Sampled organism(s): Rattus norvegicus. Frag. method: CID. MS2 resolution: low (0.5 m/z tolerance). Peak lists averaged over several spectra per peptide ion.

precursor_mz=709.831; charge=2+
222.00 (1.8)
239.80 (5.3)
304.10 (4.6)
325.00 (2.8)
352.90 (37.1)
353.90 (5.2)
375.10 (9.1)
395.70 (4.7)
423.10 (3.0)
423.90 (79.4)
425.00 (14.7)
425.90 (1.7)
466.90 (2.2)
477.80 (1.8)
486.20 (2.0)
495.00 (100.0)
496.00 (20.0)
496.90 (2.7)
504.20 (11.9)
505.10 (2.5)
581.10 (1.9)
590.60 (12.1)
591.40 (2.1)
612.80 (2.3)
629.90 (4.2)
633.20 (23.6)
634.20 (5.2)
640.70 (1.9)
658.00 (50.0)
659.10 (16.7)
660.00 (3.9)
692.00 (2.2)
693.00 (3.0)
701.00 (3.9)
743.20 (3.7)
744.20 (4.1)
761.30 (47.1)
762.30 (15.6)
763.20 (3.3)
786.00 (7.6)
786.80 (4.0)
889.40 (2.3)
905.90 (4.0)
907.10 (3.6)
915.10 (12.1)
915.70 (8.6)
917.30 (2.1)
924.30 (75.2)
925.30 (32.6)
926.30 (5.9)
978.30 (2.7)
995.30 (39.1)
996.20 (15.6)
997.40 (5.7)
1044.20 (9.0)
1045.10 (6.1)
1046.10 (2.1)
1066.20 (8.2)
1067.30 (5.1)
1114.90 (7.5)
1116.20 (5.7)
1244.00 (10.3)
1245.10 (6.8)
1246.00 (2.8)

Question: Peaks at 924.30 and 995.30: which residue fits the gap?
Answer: Spacing 71.00 -> alanine (A), residue mass 71.04.

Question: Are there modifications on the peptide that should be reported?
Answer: Modified: yes (cyclisation to pyroglutamate on Q1).

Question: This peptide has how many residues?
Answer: 12 residues long.

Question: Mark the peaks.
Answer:
304.10: y2
375.10: y3
504.20: y4
633.20: y5
761.30: y6
924.30: y7
995.30: y8
1066.20: y9
590.60: y10++
239.80: b2
352.90: b3
423.90: b4
495.00: b5
658.00: b6
786.00: b7
915.10: b8
1044.20: b9
743.20: y6-H2O
744.20: y6-NH3
978.30: y8-NH3
325.00: a3
466.90: a5
353.90: b3 13C
425.00: b4 13C
496.00: b5 13C
505.10: y4 13C
634.20: y5 13C
659.10: b6 13C
762.30: y6 13C
925.30: y7 13C
996.20: y8 13C
1045.10: b9 13C
1067.30: y9 13C

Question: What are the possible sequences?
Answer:
#1 Q[Gln->pyro-Glu]QLAAYQEEAER, 0.99

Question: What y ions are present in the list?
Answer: y2, y3, y4, y5, y6, y7, y8, y9 and y10.

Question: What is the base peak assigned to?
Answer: The ion at m/z 495.00 is b5, corresponding to the first 5 residues (QQLAA), charge 1+.

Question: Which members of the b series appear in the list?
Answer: b2, b3, b4, b5, b6, b7, b8 and b9.